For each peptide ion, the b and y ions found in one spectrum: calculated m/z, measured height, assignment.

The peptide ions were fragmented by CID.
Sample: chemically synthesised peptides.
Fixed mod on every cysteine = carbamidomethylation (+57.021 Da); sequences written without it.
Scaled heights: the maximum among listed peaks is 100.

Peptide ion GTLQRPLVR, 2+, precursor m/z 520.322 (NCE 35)
Peak: 159.076 / 2 b2; Peak: 175.119 / 41 y1; Peak: 242.666 / 10 y4^2; Peak: 272.160 / 3 b3; Peak: 274.187 / 5 y2; Peak: 320.716 / 4 y5^2; Peak: 327.190 / 1 b6^2; Peak: 383.732 / 3 b7^2; Peak: 384.746 / 6 y6^2; Peak: 387.271 / 3 y3;
Peak: 400.219 / 2 b4; Peak: 433.266 / 14 b8^2; Peak: 441.288 / 10 y7^2; Peak: 484.324 / 100 y4; Peak: 491.811 / 4 y8^2; Peak: 556.320 / 31 b5; Peak: 640.425 / 2 y5; Peak: 653.373 / 1 b6; Peak: 766.457 / 15 b7; Peak: 768.484 / 2 y6;
Peak: 865.525 / 75 b8

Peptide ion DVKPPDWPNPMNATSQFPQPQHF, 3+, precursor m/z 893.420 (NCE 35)
Peak: 303.145 / 6 y2; Peak: 326.669 / 1 b6^2; Peak: 343.198 / 2 b3; Peak: 377.188 / 4 y6^2; Peak: 440.250 / 2 b4; Peak: 450.722 / 2 y7^2; Peak: 468.235 / 1 b8^2; Peak: 514.751 / 1 y8^2; Peak: 528.257 / 38 y4; Peak: 537.303 / 1 b5;
Peak: 558.267 / 2 y9^2; Peak: 608.791 / 2 y10^2; Peak: 639.303 / 7 b11^2; Peak: 644.309 / 2 y11^2; Peak: 652.330 / 6 b6; Peak: 656.315 / 2 y5; Peak: 696.324 / 2 b12^2; Peak: 701.331 / 5 y12^2; Peak: 731.843 / 5 b13^2; Peak: 753.368 / 100 y6;
Peak: 782.367 / 9 b14^2; Peak: 815.378 / 26 y14^2; Peak: 825.883 / 4 b15^2; Peak: 838.409 / 22 b7; Peak: 872.399 / 6 y15^2; Peak: 900.436 / 21 y7; Peak: 920.925 / 10 y16^2; Peak: 935.462 / 7 b8; Peak: 963.446 / 41 b17^2; Peak: 1011.973 / 11 b18^2;
Peak: 1013.965 / 8 y17^2; Peak: 1028.495 / 7 y8; Peak: 1049.505 / 18 b9; Peak: 1071.479 / 1 y18^2; Peak: 1076.002 / 44 b19^2; Peak: 1115.527 / 19 y9; Peak: 1124.528 / 2 b20^2; Peak: 1168.531 / 61 y20^2; Peak: 1188.557 / 11 b21^2; Peak: 1216.575 / 11 y10;
Peak: 1232.579 / 6 y21^2; Peak: 1257.087 / 1 b22^2; Peak: 1277.598 / 4 b11; Peak: 1287.612 / 5 y11; Peak: 1391.641 / 2 b12; Peak: 1401.655 / 8 y12; Peak: 1462.678 / 2 b13; Peak: 1563.726 / 1 b14; Peak: 1629.748 / 1 y14; Peak: 1650.758 / 2 b15;
Peak: 1925.885 / 2 b17

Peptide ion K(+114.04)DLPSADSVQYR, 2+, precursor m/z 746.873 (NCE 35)
Peak: 338.182 / 5 y2; Peak: 358.172 / 13 b2; Peak: 466.241 / 9 y3; Peak: 471.256 / 40 b3; Peak: 511.749 / 2 y9^2; Peak: 565.309 / 5 y4; Peak: 568.309 / 8 b4; Peak: 652.341 / 15 y5; Peak: 655.341 / 4 b5; Peak: 726.378 / 6 b6;
Peak: 767.368 / 9 y6; Peak: 838.405 / 5 y7; Peak: 841.405 / 8 b7; Peak: 925.437 / 5 y8; Peak: 928.437 / 2 b8; Peak: 1022.490 / 100 y9; Peak: 1027.505 / 6 b9; Peak: 1135.574 / 22 y10; Peak: 1155.564 / 4 b10; Peak: 1250.601 / 2 y11;
Peak: 1318.627 / 4 b11

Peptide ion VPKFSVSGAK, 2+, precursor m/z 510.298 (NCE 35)
Peak: 197.128 / 3 b2; Peak: 325.223 / 3 b3; Peak: 362.203 / 1 y4; Peak: 412.237 / 40 y8^2; Peak: 461.272 / 100 y5; Peak: 472.292 / 4 b4; Peak: 548.304 / 9 y6; Peak: 695.372 / 28 y7; Peak: 823.467 / 15 y8; Peak: 873.483 / 3 b9;
Peak: 920.520 / 3 y9

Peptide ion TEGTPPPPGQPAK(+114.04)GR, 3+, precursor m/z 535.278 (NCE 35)
Peak: 231.098 / 8 b2; Peak: 232.140 / 1 y2; Peak: 288.119 / 1 b3; Peak: 321.688 / 15 y5^2; Peak: 389.167 / 25 b4; Peak: 462.754 / 2 y8^2; Peak: 486.219 / 1 b5; Peak: 511.281 / 5 y9^2; Peak: 559.807 / 3 y10^2; Peak: 583.272 / 1 b6;
Peak: 608.333 / 100 y11^2; Peak: 642.368 / 15 y5; Peak: 658.857 / 2 y12^2; Peak: 680.325 / 2 b7; Peak: 687.368 / 19 y13^2; Peak: 715.357 / 10 b14^2; Peak: 962.458 / 1 b10

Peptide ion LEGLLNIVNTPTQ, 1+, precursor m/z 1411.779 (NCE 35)
Peak: 526.324 / 1 b5; Peak: 560.267 / 2 y5; Peak: 640.366 / 5 b6; Peak: 659.336 / 6 y6; Peak: 753.451 / 15 b7; Peak: 772.420 / 4 y7; Peak: 852.519 / 24 b8; Peak: 886.463 / 9 y8; Peak: 966.562 / 15 b9; Peak: 999.547 / 4 y9;
Peak: 1067.609 / 100 b10; Peak: 1164.662 / 2 b11; Peak: 1169.652 / 12 y11; Peak: 1265.710 / 11 b12

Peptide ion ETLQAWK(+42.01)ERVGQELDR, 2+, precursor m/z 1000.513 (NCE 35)
Peak: 290.146 / 1 y2; Peak: 403.230 / 17 y3; Peak: 472.240 / 1 b4; Peak: 486.765 / 6 y8^2; Peak: 514.756 / 2 b8^2; Peak: 532.273 / 6 y4; Peak: 543.277 / 4 b5; Peak: 551.286 / 1 y9^2; Peak: 592.807 / 1 b9^2; Peak: 636.339 / 5 y10^2;
Peak: 642.341 / 5 b10^2; Peak: 660.331 / 4 y5; Peak: 670.852 / 5 b11^2; Peak: 717.353 / 33 y6; Peak: 729.357 / 12 b6; Peak: 734.881 / 1 b12^2; Peak: 764.897 / 12 y12^2; Peak: 799.402 / 12 b13^2; Peak: 816.421 / 27 y7; Peak: 828.926 / 7 y13^2;
Peak: 855.944 / 2 b14^2; Peak: 885.468 / 14 y14^2; Peak: 899.462 / 4 b7; Peak: 913.458 / 7 b15^2; Peak: 935.992 / 100 y15^2; Peak: 972.522 / 15 y8; Peak: 1028.505 / 3 b8; Peak: 1101.565 / 3 y9; Peak: 1184.606 / 16 b9; Peak: 1283.674 / 15 b10;
Peak: 1340.696 / 6 b11; Peak: 1457.750 / 1 y11; Peak: 1468.754 / 13 b12; Peak: 1597.797 / 17 b13; Peak: 1710.881 / 4 b14; Peak: 1825.908 / 73 b15

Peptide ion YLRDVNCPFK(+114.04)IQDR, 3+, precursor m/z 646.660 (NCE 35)
Peak: 217.132 / 4 b3^2; Peak: 277.155 / 2 b2; Peak: 290.146 / 8 y2; Peak: 381.201 / 6 b6^2; Peak: 387.217 / 7 y5^2; Peak: 418.204 / 31 y3; Peak: 433.256 / 7 b3; Peak: 460.751 / 14 y6^2; Peak: 509.277 / 100 y7^2; Peak: 531.289 / 85 y4;
Peak: 548.283 / 17 b4; Peak: 583.277 / 5 b9^2; Peak: 589.293 / 26 y8^2; Peak: 695.848 / 19 y10^2; Peak: 704.346 / 30 b10^2; Peak: 753.362 / 5 y11^2; Peak: 760.888 / 2 b11^2; Peak: 761.394 / 50 b6; Peak: 773.426 / 37 y5; Peak: 824.917 / 7 b12^2;
Peak: 831.412 / 17 y12^2; Peak: 882.430 / 17 b13^2; Peak: 887.954 / 2 y13^2; Peak: 920.495 / 16 y6; Peak: 921.425 / 61 b7; Peak: 1017.548 / 42 y7; Peak: 1018.477 / 19 b8; Peak: 1165.546 / 10 b9; Peak: 1177.578 / 2 y8

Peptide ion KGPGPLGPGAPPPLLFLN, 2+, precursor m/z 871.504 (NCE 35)
Peak: 393.213 / 3 y3; Peak: 506.297 / 3 y4; Peak: 550.335 / 5 b6; Peak: 607.356 / 6 b7; Peak: 618.859 / 4 b14^2; Peak: 619.381 / 1 y5; Peak: 675.401 / 38 b15^2; Peak: 704.409 / 4 b8; Peak: 716.434 / 1 y6; Peak: 748.935 / 72 b16^2;
Peak: 761.430 / 3 b9; Peak: 805.477 / 83 b17^2; Peak: 813.487 / 7 y7; Peak: 832.468 / 100 b10; Peak: 910.540 / 46 y8; Peak: 929.520 / 6 b11; Peak: 981.577 / 1 y9; Peak: 1026.573 / 2 b12; Peak: 1135.651 / 2 y11; Peak: 1192.672 / 2 y12;
Peak: 1236.710 / 9 b14; Peak: 1349.794 / 11 b15

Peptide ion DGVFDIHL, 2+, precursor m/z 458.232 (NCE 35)
Peak: 173.056 / 5 b2; Peak: 269.161 / 5 y2; Peak: 272.124 / 44 b3; Peak: 322.674 / 5 y5^2; Peak: 372.208 / 11 y6^2; Peak: 382.245 / 10 y3; Peak: 392.685 / 2 b7^2; Peak: 400.719 / 5 y7^2; Peak: 419.193 / 6 b4; Peak: 497.272 / 24 y4;
Peak: 534.219 / 3 b5; Peak: 644.340 / 100 y5; Peak: 647.304 / 2 b6; Peak: 743.409 / 5 y6; Peak: 784.362 / 2 b7

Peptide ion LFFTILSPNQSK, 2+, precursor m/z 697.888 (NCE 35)
Peak: 234.145 / 2 y2; Peak: 261.160 / 4 b2; Peak: 362.203 / 2 y3; Peak: 408.228 / 3 b3; Peak: 476.246 / 2 y4; Peak: 494.277 / 1 y9^2; Peak: 509.276 / 7 b4; Peak: 567.811 / 17 y10^2; Peak: 573.299 / 40 y5; Peak: 622.360 / 31 b5;
Peak: 641.346 / 7 y11^2; Peak: 660.331 / 100 y6; Peak: 735.444 / 38 b6; Peak: 773.415 / 94 y7; Peak: 822.476 / 14 b7; Peak: 886.499 / 12 y8; Peak: 919.529 / 2 b8; Peak: 987.547 / 9 y9; Peak: 1033.572 / 3 b9; Peak: 1134.615 / 11 y10;
Peak: 1161.630 / 6 b10; Peak: 1248.662 / 7 b11

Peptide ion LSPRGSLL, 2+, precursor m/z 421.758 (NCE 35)
Peak: 132.102 / 4 y1; Peak: 201.123 / 33 b2; Peak: 245.186 / 2 y2; Peak: 321.700 / 76 y6^2; Peak: 356.211 / 9 b7^2; Peak: 365.216 / 5 y7^2; Peak: 454.277 / 2 b4; Peak: 511.299 / 5 b5; Peak: 598.331 / 6 b6; Peak: 642.393 / 100 y6;
Peak: 711.415 / 20 b7; Peak: 729.425 / 7 y7